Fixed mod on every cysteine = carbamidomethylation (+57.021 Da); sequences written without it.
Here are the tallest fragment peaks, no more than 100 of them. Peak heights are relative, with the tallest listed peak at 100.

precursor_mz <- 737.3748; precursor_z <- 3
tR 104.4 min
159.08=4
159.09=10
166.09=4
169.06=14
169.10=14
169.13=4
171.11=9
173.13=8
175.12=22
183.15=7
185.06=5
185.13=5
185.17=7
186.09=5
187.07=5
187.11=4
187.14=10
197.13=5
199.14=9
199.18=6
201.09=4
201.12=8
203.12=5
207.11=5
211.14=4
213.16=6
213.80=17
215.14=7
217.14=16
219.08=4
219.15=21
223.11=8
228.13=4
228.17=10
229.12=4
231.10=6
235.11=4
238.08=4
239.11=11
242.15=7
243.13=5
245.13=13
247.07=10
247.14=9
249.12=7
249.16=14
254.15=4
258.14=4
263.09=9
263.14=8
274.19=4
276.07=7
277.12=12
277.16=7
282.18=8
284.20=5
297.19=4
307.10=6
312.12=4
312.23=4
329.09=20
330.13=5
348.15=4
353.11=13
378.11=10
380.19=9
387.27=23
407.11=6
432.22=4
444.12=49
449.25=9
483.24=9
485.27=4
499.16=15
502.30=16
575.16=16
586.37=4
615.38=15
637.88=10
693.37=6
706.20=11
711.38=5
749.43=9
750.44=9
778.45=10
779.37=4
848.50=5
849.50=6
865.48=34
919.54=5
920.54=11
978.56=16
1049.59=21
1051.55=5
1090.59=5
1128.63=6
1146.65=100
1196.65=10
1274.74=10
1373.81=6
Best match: EGCDMMIVKPALSYLDIVR (high)
PTMs: only the fixed ones
Chemical formula: C96H160N24O29S3
Calculated mass: 2209.0945 Da
Error: +3.6 ppm
Explained intensity: 59%
Stretches of unproven order: E1-G2, C3-I7
Assigned peaks: 159.08 = a2; 169.06 = b2-H2O; 169.10 = int. PA; 173.13 = int. LS-CO; 175.12 = y1; 185.13 = int. AL; 185.17 = int. IV-CO; 187.07 = b2; 201.12 = int. LS; 213.16 = int. IV; 217.14 = int. MI-CO; 219.08 = int. DM-CO; 228.17 = int. VK; 229.12 = int. LD; 245.13 = int. MI; 247.07 = int. DM; 249.16 = int. YL-CO; 263.09 = int. MM; 274.19 = y2; 276.07 = int. CD; 277.16 = int. YL; 282.18 = int. PAL; 297.19 = int. KPA; 329.09 = b3-H2O; 378.11 = int. DMM; 387.27 = y3; 407.11 = int. CDM; 444.12 = b4-H2O; 485.27 = y4-NH3; 502.30 = y4; 575.16 = b5-H2O; 615.38 = y5; 637.88 = y11^2; 706.20 = b6-H2O; 778.45 = y6; 865.48 = y7; 978.56 = y8; 1049.59 = y9; 1128.63 = y10-H2O; 1146.65 = y10; 1274.74 = y11; 1373.81 = y12

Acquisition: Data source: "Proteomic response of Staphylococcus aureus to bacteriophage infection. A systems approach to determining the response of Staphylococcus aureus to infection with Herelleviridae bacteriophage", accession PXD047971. Taxonomy: Staphylococcus aureus. Experimental condition: strain: SA191REV (sequence type 239); material: cells; medium: LB. Proteolytic enzyme: trypsin. Spectrometer: Q Exactive HF.